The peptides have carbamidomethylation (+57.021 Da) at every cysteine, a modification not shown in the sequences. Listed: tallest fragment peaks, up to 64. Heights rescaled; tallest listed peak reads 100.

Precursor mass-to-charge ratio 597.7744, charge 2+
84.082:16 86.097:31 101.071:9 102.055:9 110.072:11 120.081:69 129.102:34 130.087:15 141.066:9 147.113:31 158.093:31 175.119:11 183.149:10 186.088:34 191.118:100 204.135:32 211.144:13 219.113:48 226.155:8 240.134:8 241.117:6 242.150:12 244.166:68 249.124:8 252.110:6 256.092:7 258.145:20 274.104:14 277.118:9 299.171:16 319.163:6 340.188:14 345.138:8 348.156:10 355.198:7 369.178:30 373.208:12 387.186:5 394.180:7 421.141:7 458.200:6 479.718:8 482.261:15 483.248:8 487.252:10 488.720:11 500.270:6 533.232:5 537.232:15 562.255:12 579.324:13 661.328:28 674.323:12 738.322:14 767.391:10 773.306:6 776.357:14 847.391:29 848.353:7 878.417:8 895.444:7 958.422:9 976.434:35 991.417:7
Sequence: AFEADARDDGK
ID confidence: firm
Mods: none | Calculated mass: 1193.5313 Da | Error: +2.5 ppm | Cleavages seen: 8 of 10 | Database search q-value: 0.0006 | Order not shown by the fragments: A6-D8
Peak labels:
84.082	immonium K-NH3
102.055	immonium E
120.081	immonium F
129.102	y1-H2O
130.087	y1-NH3
147.113	y1
191.118	a2
204.135	y2
219.113	b2
249.124	internal FE-CO
277.118	internal FE
319.163	y3
348.156	b3
458.200	internal DARD
479.718	y9-H2O^2
488.720	y9^2
562.255	y10^2
661.328	y6
776.357	y7
847.391	y8
958.422	y9-H2O
976.434	y9
991.417	b9

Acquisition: The study's record names Caenorhabditis elegans and Homo sapiens. Proteins were digested with trypsin. Instrument: Q Exactive HF; fragmentation: HCD.